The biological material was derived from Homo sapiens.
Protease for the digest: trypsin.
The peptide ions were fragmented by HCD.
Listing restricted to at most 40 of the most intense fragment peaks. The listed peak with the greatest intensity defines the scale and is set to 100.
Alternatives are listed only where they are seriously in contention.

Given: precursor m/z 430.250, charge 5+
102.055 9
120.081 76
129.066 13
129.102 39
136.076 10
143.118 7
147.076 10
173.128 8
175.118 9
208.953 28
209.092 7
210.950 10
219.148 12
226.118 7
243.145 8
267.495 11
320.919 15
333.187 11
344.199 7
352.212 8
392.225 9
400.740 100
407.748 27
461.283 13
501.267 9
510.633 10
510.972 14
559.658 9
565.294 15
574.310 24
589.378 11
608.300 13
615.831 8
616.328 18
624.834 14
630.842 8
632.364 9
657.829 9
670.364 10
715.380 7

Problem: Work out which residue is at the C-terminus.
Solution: The residue is arginine (R).

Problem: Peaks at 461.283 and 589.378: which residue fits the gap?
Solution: The gap amounts to 128.095; the matching residue is lysine (K) at residue mass 128.095.

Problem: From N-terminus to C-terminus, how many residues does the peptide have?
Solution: Length: 18 residues.

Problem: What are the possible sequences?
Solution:
1. NKLDFLRPYTVPNKKGTR (prob. 99%)

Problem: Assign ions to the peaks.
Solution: 120.08: imm F | 136.08: imm Y | 175.12: y1 | 226.12: b2-NH3 | 243.15: b2 | 267.50: y7+++ | 333.19: y3 | 352.21: y6++ | 392.23: y7-NH3++ | 400.74: y7++ | 461.28: y4 | 510.63: y13+++ | 510.97: y13+++ 13C | 559.66: y14+++ | 574.31: b9++ | 589.38: y5 | 615.83: b10-H2O++ | 616.33: b10-NH3++ | 624.83: b10++